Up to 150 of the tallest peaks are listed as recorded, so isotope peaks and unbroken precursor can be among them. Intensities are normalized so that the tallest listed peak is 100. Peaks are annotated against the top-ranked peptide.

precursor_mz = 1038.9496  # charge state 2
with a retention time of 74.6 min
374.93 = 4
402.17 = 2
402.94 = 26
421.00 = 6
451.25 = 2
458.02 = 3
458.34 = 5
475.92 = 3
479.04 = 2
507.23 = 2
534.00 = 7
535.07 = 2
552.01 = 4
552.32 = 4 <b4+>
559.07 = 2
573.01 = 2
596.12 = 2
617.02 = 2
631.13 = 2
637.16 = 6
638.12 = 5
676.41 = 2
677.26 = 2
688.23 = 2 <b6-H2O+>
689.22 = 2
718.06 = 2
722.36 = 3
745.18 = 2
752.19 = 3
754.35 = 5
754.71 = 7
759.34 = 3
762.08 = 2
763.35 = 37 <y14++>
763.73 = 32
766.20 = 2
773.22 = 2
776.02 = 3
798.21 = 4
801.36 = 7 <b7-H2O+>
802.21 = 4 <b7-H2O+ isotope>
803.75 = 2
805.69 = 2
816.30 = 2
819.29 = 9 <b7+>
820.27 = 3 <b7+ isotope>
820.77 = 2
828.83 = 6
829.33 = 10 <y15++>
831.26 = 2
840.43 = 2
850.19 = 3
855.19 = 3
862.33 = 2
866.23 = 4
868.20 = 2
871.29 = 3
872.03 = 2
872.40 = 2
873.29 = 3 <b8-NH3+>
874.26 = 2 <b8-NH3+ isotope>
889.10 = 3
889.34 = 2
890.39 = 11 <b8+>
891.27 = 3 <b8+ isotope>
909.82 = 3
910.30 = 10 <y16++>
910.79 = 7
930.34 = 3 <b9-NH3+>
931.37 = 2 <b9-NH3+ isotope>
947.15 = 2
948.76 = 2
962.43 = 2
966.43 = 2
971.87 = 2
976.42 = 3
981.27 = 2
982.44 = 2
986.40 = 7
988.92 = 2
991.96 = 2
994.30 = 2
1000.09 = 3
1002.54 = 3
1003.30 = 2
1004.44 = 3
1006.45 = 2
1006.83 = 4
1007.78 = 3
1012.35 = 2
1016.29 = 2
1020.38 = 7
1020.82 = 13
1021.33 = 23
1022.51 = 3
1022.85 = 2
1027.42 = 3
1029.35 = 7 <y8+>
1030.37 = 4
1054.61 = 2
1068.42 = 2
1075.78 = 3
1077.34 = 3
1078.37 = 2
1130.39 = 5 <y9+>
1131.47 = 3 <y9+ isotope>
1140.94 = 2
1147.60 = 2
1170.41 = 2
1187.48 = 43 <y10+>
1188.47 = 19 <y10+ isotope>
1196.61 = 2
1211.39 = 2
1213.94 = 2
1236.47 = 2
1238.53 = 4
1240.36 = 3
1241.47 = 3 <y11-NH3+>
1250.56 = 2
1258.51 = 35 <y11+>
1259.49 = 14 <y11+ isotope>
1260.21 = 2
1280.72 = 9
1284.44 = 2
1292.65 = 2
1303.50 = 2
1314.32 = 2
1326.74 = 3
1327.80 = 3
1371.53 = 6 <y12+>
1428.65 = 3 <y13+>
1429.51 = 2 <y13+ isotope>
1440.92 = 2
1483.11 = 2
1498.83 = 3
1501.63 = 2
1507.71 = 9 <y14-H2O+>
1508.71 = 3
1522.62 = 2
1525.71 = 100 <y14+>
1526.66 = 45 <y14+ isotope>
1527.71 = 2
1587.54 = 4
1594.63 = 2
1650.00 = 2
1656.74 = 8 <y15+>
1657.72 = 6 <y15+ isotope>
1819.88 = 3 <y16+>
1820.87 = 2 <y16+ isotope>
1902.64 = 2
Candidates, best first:
  EQYMPGLAGTYNDFEADR (firm)
Mods: none
Calculated mass: 2075.8895 Da
Error: -2.3 ppm
Precursor neutral mass: 2075.885 Da
Order not shown by the fragments: E1-Q2, Y11-R18

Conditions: In terms of species, the sample is from Rhizobium cf. leguminosarum. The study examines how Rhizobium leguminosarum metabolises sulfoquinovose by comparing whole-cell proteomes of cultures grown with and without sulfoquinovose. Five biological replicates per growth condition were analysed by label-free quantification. Experimental condition: material: whole cell lysate; treatment: sulfoquinovose. Cleaved with trypsin. Setup: LTQ Orbitrap Elite, CID. Low-resolution MS/MS; allow 0.5 m/z on fragment masses.